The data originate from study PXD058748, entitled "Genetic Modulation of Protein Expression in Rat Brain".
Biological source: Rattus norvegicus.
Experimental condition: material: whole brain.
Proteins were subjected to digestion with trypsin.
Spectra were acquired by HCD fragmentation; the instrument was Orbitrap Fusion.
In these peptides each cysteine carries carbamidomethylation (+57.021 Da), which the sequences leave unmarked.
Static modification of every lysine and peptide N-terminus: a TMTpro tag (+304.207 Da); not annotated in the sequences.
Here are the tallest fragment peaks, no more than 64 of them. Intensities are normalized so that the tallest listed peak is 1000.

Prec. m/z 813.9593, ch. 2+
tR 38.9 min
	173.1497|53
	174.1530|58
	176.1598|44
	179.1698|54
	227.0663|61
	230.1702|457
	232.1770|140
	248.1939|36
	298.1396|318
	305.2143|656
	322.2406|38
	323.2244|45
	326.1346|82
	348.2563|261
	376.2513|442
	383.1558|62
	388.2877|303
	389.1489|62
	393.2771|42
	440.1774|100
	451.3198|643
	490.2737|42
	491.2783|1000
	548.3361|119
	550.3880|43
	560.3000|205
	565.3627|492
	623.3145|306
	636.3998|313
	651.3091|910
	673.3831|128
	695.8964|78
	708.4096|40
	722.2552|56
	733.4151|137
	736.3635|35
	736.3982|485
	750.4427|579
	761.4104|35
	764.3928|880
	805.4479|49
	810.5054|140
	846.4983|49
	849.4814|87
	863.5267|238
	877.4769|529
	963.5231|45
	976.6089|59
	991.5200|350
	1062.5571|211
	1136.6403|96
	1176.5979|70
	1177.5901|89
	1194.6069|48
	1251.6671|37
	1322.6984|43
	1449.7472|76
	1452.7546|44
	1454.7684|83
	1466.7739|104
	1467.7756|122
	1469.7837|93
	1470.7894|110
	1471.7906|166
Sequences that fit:
  ADCIINANK (confidence 99%)
Formula: C57[13C]14H121N15[15N]4O21S; Mass error: -1.0 ppm; Share of listed intensity explained: 71%; Backbone bonds with an ion: 8 of 8; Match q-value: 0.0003; Neutral mass: 1625.904 Da; Order not fixed by the main ion series: none
Explained peaks: {"b2": 491.2783, "b3": 651.3091, "b4": 764.3928, "whole tag": 305.2143, "y1": 451.3198, "y4": 750.4427, "b5": 877.4769, "y2": 565.3627, "a4": 736.3982, "b1": 376.2513, "b6": 991.5200, "y3": 636.3998, "a3": 623.3145, "a1": 348.2563, "y5": 863.5267, "b7": 1062.5571, "y4-NH3": 733.4151, "y2-NH3": 548.3361, "y7": 1136.6403, "a5": 849.4814, "b8": 1176.5979, "int DCI": 389.1489, "y6": 976.6089, "y5-NH3": 846.4983, "precursor-NH3 2+": 805.4479, "a6": 963.5231, "y8": 1251.6671}